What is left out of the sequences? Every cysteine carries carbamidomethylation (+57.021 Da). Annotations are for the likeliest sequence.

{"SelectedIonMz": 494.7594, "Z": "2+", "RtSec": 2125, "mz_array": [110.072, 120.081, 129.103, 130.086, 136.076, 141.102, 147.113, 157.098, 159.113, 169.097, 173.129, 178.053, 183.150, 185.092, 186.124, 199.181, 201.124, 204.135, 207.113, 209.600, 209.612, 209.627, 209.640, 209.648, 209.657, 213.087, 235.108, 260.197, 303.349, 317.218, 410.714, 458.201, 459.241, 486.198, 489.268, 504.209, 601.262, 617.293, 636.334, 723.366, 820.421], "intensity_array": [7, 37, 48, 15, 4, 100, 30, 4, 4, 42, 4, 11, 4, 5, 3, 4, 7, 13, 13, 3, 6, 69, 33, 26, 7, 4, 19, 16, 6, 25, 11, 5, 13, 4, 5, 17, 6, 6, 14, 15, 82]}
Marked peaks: 120.08 [imm(F)]; 129.10 [y1-H2O]; 130.09 [y1-NH3]; 141.10 [a2]; 147.11 [y1]; 157.10 [PS-CO internal]; 169.10 [b2]; 185.09 [PS internal]; 186.12 [y2-H2O]; 204.14 [y2]; 207.11 [SF-CO internal]; 235.11 [SF internal]; 317.22 [y3]; 410.71 [y8++]; 459.24 [y9++]; 489.27 [y5]; 504.21 [PSFGD internal]; 601.26 [PPSFGD internal]; 617.29 [PSFGDL internal]; 636.33 [y6]; 723.37 [y7]; 820.42 [y8]
Possible sequences: {"APPSFGDLGK": "99%"}
Modified residues: none; Molecular formula: C45H69N11O14; Calculated mass: 987.5025 Da; Cleavages seen: 8 of 9; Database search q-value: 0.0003; Protein: Uncharacterized protein (BOX15_Mlig009193g1, A0A267G065); Species: Macrostomum lignano; Observed mass: 987.504 Da

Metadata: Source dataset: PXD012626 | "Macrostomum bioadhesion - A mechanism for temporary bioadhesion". Sample from Macrostomum lignano. Recorded for this sample: strain: DV1; material: tail tissue; extract: deglycosylated. The protein sample was treated with trypsin for digestion. MS/MS on Q Exactive, fragmentation by HCD.